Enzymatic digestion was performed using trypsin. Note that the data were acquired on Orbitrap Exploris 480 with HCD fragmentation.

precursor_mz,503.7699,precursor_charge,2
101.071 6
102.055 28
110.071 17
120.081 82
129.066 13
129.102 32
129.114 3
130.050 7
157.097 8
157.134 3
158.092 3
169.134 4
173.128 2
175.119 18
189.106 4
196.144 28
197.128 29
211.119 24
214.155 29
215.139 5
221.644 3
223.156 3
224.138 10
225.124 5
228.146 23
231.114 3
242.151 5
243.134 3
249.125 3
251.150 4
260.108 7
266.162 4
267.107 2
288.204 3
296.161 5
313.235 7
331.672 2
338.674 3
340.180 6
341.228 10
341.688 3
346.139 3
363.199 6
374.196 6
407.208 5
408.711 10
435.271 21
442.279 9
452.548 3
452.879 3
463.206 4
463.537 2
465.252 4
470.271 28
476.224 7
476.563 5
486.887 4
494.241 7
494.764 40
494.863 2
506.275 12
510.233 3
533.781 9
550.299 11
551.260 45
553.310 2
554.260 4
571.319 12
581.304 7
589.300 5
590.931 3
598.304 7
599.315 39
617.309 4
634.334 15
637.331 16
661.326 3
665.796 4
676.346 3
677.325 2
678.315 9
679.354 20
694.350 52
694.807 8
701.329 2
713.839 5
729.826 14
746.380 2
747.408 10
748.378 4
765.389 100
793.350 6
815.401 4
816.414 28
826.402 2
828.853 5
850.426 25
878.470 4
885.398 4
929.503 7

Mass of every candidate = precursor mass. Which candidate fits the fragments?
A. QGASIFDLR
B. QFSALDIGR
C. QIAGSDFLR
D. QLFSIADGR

The peptide is QIAGSDFLR (C). The counts of b and y ions that match are 4 for A, 2 for B, 9 for C and 4 for D.

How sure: firm, 99%
Peak identities: 101.071 is a1; 120.081 is F immonium; 129.114 is R immonium; 158.092 is y1-17; 175.119 is y1; 214.155 is a2; 224.138 is b2-18; 225.124 is b2-17; 242.151 is b2; 288.204 is y2; 296.161 is b3-17; 338.674 is y6-18^2; 374.196 is y7-18^2; 435.271 is y3; 494.764 is parent-18^2; 550.299 is y4; 554.260 is b6-18; 637.331 is y5; 676.346 is y6-18; 677.325 is y6-17; 694.350 is y6; 701.329 is b7-18; 765.389 is y7; 815.401 is b8-17; 878.470 is y8
Likely also present: GVCLQVMTR, charge 2, m/z 503.76; its peaks: 157.097 is b2; 260.108 is b3; 407.208 is y3; 506.275 is y4; 634.334 is y5; 850.426 is y7